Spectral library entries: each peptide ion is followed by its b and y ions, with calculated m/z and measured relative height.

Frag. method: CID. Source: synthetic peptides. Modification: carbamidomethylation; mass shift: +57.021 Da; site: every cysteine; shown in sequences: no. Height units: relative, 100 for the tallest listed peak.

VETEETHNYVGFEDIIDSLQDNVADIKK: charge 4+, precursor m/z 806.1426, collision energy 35
picco 552.236: 5 [b9^2]
picco 588.251: 6 [b5]
picco 601.770: 4 [b10^2]
picco 615.838: 2 [y11^2]
picco 655.005: 3 [y17^3]
picco 674.013: 2 [y18^3]
picco 689.299: 2 [b6]
picco 703.815: 1 [b12^2]
picco 707.035: 4 [y19^3]
picco 729.894: 6 [y13^2]
picco 768.336: 1 [b13^2]
picco 786.436: 2 [y14^2]
picco 787.467: 1 [y7]
picco 826.358: 1 [b7]
picco 843.949: 8 [y15^2]
picco 845.091: 3 [y22^3]
picco 878.773: 5 [y23^3]
picco 882.392: 1 [b15^2]
picco 902.494: 1 [y8]
picco 908.470: 10 [y16^2]
picco 921.787: 4 [y24^3]
picco 964.801: 6 [y25^3]
picco 982.005: 6 [y17^2]
picco 998.484: 100 [y26^3]
picco 1010.515: 61 [y18^2]
picco 1030.553: 2 [y9]
picco 1041.498: 6 [y27^3]
picco 1060.050: 13 [y19^2]
picco 1103.464: 7 [b9]
picco 1141.581: 2 [y20^2]
picco 1202.532: 1 [b10]
picco 1259.554: 1 [b11]

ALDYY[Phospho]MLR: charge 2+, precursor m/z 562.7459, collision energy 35
picco 175.119: 6 [y1]
picco 185.128: 11 [b2]
picco 288.203: 14 [y2]
picco 300.155: 5 [b3]
picco 413.172: 1 [y5^2]
picco 419.243: 9 [y3]
picco 470.685: 26 [y6^2]
picco 527.227: 20 [y7^2]
picco 662.273: 1 [y4]
picco 706.248: 5 [b5]
picco 825.336: 16 [y5]
picco 837.289: 12 [b6]
picco 940.363: 100 [y6]
picco 950.373: 17 [b7]

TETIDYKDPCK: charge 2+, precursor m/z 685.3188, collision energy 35
picco 231.098: 4 [b2]
picco 307.143: 6 [y2]
picco 332.145: 4 [b3]
picco 404.196: 77 [y3]
picco 405.694: 12 [y6^2]
picco 463.208: 1 [y7^2]
picco 519.223: 8 [y4]
picco 560.256: 4 [b5]
picco 570.274: 29 [y9^2]
picco 634.795: 3 [y10^2]
picco 647.318: 7 [y5]
picco 723.320: 3 [b6]
picco 810.381: 17 [y6]
picco 851.415: 3 [b7]
picco 925.408: 23 [y7]
picco 966.441: 100 [b8]
picco 1038.492: 7 [y8]
picco 1139.540: 8 [y9]
picco 1223.525: 3 [b10]